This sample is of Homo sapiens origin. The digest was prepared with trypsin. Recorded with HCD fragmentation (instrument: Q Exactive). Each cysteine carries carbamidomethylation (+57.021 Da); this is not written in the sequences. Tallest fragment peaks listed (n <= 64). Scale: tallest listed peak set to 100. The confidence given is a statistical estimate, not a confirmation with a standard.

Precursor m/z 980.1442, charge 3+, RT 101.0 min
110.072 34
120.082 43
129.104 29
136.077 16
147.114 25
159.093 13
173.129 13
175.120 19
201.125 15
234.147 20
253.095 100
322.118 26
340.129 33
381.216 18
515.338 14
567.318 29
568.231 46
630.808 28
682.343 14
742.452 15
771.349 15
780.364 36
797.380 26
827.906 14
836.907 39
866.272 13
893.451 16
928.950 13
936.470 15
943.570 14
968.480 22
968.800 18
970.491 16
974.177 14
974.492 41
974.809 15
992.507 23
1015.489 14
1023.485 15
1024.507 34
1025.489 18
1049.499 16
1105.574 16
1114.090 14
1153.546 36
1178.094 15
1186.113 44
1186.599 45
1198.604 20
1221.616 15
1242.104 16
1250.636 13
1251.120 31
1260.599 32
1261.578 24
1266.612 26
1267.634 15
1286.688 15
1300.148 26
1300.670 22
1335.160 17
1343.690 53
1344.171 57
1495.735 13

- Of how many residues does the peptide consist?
  Length: 26 residues.

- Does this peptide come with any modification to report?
  Nope.

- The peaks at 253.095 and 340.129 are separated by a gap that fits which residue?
  Peak-to-peak difference 87.034; matches serine (S), residue mass 87.032.

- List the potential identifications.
  DHSVEPLRDPNPSDLLENLDDSVFSK (confident, 99%)

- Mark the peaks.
  110.072 -> imm H; 120.082 -> imm F; 129.104 -> y1-H2O; 147.114 -> y1; 234.147 -> y2; 253.095 -> b2; 322.118 -> b3-H2O; 340.129 -> b3; 381.216 -> y3; 567.318 -> y5; 568.231 -> b5; 630.808 -> b11++; 682.343 -> y6; 771.349 -> b14-H2O++; 780.364 -> b14++; 797.380 -> y7; 827.906 -> b15-H2O++; 836.907 -> b15++; 893.451 -> b16++; 936.470 -> y17-H2O++; 1024.507 -> y9; 1049.499 -> b9; 1153.546 -> y10; 1186.113 -> y21++; 1242.104 -> y22-NH3++; 1250.636 -> y22++; 1260.599 -> b11; 1266.612 -> y11; 1300.148 -> y23++; 1335.160 -> y24-NH3++; 1343.690 -> y24++

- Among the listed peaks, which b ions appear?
  b2, b3, b5, b9, b11, b14, b15 and b16.

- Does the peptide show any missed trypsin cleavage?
  1, after R8.

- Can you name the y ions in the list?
  y1, y2, y3, y5, y6, y7, y9, y10, y11, y21, y22, y23 and y24.

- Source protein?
  Male-specific lethal 1 homolog (MSL1, Q68DK7), residues 480 to 505.